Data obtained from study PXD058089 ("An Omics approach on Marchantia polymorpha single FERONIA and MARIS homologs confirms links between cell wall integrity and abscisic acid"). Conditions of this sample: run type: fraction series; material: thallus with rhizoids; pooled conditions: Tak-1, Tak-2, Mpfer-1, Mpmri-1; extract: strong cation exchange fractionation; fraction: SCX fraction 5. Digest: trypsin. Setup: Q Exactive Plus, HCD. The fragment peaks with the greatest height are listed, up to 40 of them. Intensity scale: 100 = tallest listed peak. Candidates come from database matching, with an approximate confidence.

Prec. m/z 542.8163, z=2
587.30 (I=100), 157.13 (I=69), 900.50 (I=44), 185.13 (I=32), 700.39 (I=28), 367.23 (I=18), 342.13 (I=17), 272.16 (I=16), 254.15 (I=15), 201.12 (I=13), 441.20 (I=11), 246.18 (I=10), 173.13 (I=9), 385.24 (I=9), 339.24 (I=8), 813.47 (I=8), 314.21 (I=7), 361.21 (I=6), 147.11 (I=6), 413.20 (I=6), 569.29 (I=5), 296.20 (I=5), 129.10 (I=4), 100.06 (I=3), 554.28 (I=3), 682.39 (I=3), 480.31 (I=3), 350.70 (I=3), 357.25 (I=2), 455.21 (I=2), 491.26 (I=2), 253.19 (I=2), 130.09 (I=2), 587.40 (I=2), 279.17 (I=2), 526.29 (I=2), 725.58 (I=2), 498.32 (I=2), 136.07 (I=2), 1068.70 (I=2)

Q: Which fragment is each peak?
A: y1-H2O (129.10); y1-NH3 (130.09); y1 (147.11); a2 (157.13); LS-CO internal (173.13); b2 (185.13); LS internal (201.12); y2 (246.18); b3-H2O (254.15); b3 (272.16); LSL-H2O internal (296.20); LSL internal (314.21); PED internal (342.13); y6++ (350.70); a4 (357.25); y3 (361.21); b4-H2O (367.23); b4 (385.24); PEDV internal (441.20); IPED internal (455.21); b5-H2O (480.31); y5-H2O (569.29); y5 (587.30); y6 (700.39); y7 (813.47); y8 (900.50)

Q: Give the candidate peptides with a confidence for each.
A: ALSLIPEDVK (firm)

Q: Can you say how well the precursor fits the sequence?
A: Error in ppm: +0.4 (calculated m/z 542.8161).